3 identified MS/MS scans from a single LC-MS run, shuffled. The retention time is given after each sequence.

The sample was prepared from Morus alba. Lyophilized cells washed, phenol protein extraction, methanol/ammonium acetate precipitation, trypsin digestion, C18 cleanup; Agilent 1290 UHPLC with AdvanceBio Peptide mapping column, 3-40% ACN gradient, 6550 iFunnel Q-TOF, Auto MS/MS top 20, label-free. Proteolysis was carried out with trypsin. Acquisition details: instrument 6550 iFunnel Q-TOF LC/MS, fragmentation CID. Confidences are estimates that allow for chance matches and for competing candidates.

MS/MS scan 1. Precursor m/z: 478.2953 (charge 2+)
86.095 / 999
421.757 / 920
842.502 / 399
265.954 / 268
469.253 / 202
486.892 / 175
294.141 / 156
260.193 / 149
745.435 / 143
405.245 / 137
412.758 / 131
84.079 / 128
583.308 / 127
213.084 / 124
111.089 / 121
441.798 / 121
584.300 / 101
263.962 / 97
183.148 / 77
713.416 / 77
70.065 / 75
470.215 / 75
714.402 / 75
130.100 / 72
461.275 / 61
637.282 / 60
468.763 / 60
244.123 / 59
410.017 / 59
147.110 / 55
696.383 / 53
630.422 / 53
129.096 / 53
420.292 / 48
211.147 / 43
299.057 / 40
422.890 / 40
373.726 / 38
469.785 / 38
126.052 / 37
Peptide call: IPDKEILK
Reliability: high
Fragment ions:
* 86.10 = imm(L/I)
* 421.76 = y7 2+
* 842.50 = y7
* 260.19 = y2
* 745.44 = y6
* 405.25 = b7 2+
* 583.31 = b5
* 183.15 = a2
* 70.07 = imm(P)
* 696.38 = b6
* 630.42 = y5
* 211.15 = b2
* 469.79 = precursor-NH3 2+
RT (min): 27.4

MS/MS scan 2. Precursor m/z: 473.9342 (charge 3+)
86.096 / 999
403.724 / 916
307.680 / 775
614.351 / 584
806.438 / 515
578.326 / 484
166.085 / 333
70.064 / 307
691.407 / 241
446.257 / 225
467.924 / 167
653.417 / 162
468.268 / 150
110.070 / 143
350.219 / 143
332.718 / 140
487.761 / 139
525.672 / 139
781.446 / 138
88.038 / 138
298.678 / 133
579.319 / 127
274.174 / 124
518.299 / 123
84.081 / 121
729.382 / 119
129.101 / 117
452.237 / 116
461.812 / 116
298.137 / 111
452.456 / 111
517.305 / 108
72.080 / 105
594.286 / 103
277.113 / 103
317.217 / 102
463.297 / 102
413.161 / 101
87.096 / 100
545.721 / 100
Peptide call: IVHIDIDPAEIGK
Reliability: high
Fragment ions:
* 86.10 = imm(L/I)
* 403.72 = b7 2+
* 307.68 = y6 2+
* 614.35 = y6
* 806.44 = b7
* 578.33 = b5
* 70.06 = imm(P)
* 691.41 = b6
* 446.26 = y4
* 467.92 = precursor-H2O 3+
* 110.07 = imm(H)
* 350.22 = b3
* 487.76 = b9 2+
* 88.04 = imm(D)
* 298.68 = y6-H2O 2+
* 84.08 = imm(K-NH3)
* 729.38 = y7
* 129.10 = y1-H2O
* 298.14 = int PAE
* 517.31 = y5
* 72.08 = imm(V)
* 317.22 = y3
* 463.30 = b4
RT (min): 61.4

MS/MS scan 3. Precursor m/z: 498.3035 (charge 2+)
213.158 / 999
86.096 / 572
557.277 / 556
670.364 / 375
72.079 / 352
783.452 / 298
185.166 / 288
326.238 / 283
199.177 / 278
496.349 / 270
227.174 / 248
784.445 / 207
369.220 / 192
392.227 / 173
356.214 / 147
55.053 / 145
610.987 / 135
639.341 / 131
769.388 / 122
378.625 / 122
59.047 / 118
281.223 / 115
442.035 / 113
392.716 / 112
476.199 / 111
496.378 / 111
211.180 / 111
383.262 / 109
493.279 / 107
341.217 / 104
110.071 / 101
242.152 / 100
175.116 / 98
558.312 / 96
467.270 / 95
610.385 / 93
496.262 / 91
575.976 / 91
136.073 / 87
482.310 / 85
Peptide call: VLILGGGPNR
Reliability: high
Fragment ions:
* 213.16 = b2
* 86.10 = imm(L/I)
* 557.28 = y6
* 670.36 = y7
* 72.08 = imm(V)
* 783.45 = y8
* 185.17 = a2
* 326.24 = b3
* 496.35 = b5
* 227.17 = int LI
* 392.23 = y8 2+
* 341.22 = int ILGG
* 175.12 = y1
* 610.39 = b7
RT (min): 43.7